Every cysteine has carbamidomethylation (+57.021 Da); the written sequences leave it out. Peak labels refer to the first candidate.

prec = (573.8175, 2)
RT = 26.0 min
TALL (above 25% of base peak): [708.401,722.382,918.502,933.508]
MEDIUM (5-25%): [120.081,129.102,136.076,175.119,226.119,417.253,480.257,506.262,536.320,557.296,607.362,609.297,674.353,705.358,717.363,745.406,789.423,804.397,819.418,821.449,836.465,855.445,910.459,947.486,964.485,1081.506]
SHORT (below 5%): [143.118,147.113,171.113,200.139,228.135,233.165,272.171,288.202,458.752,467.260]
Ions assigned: 175.119 = y1, 536.320 = y4, 607.362 = y5, 708.401 = y6, 836.465 = y7, 933.508 = y8, 467.260 = y8++, 458.752 = y8-NH3++, 120.081 = imm. F
Sequences that fit:
1. VNPQTAFLTR	99%
Modifications: none; Elemental formula: C51H83N15O15; Explained intensity: 30%; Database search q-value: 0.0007; Protein's organism: Chlamydomonas reinhardtii

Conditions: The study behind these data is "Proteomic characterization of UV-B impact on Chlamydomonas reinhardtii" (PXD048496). The sample is from Chlamydomonas reinhardtii. Sample conditions: material: cells, membrane-enriched pellet; treatment: control (UV-B blocked); time: 16 h; medium: High Salt Medium. Proteolytic enzyme: trypsin. MS/MS acquired on Q Exactive HF.